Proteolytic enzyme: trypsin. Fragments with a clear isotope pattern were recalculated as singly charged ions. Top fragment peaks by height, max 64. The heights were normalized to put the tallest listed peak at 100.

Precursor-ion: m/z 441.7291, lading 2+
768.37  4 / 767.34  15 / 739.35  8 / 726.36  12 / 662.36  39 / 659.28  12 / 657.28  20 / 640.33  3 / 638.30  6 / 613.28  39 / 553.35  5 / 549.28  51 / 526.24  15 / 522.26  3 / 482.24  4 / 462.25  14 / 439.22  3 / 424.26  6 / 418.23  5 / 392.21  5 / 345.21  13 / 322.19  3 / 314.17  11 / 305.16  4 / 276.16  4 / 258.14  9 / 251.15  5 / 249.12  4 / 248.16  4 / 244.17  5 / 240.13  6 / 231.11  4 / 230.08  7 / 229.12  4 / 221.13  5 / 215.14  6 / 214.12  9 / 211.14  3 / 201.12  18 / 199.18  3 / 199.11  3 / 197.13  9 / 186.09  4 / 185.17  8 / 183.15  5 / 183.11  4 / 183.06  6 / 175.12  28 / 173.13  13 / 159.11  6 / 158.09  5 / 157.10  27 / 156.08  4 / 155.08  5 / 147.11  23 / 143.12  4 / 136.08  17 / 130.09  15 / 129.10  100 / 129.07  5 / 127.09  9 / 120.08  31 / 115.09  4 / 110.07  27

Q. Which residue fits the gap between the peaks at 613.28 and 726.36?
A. Gap 113.08: leucine or isoleucine (L/I), residue mass 113.08.

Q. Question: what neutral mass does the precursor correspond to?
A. Computed: 881.444 Da. Method: (m/z − 1.00728) × 2.

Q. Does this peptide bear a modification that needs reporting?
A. Yes, it has oxidation on M6.

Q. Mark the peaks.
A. 129.10 -> a2, 549.28 -> y5-CH4SO, 662.36 -> y6-CH4SO, 613.28 -> y5, 120.08 -> immonium F, 175.12 -> y1, 157.10 -> b2, 526.24 -> y4, 462.25 -> y4-CH4SO, 726.36 -> y6, 258.14 -> LSG internal, 240.13 -> LSG-H2O internal, 158.09 -> y1-NH3, 305.16 -> y2-NH3, 322.19 -> y2

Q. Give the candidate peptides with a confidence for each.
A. GVLSGM(ox)FR 0.99